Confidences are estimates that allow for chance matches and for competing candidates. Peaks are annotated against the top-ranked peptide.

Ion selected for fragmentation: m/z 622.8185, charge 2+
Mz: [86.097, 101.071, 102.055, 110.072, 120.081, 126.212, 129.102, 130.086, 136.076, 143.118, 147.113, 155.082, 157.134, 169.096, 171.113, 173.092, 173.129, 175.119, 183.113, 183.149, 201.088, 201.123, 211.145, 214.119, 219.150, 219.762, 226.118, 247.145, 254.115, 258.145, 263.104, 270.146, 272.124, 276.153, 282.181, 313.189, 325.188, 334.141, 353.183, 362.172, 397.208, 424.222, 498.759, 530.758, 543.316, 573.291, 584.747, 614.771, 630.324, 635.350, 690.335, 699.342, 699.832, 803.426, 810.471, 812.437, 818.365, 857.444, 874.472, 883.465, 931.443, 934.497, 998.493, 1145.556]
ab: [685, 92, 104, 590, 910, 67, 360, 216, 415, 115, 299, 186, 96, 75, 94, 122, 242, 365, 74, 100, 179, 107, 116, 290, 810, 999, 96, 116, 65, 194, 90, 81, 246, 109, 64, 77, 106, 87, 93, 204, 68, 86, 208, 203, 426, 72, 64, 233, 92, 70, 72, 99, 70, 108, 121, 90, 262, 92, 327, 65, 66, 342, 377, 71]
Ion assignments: 147.11 y_1 +K; 699.34 y_5; 812.44 y_6 +I; 883.47 y_7 +A; 998.49 y_8 +D; 1145.56 y_9 +F; 573.29 y_9++; 247.15 b_2 +VF; 362.17 b_3 +D; 129.10 y_1-H2O; 130.09 y_1-NH3; 635.35 y_5-CH4SO; 934.50 y_8-CH4SO; 219.15 a_2; 334.14 internal FDA; 86.10 L/I immonium; 120.08 F immonium; 136.08 Y immonium
Best candidate: VFDAIM(+15.99)NYKK (very high, 99%)
Modified residues: oxidation on M6; Theoretical neutral mass: 1243.6271 Da; Mass error: -3.7 ppm; Explained intensity: 41%; Bonds covered: 6 of 9; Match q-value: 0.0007; Protein: Eukaryotic translation elongation factor 2 (eEF2, P13060); Precursor neutral mass: 1243.622 Da

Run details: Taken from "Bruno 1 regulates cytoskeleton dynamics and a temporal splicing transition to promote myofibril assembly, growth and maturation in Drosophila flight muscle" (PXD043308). Sample: Drosophila melanogaster. Conditions of this sample: material: flight muscle. Proteins were digested with trypsin. Instrument used: Q Exactive HF. Fragmentation used: HCD.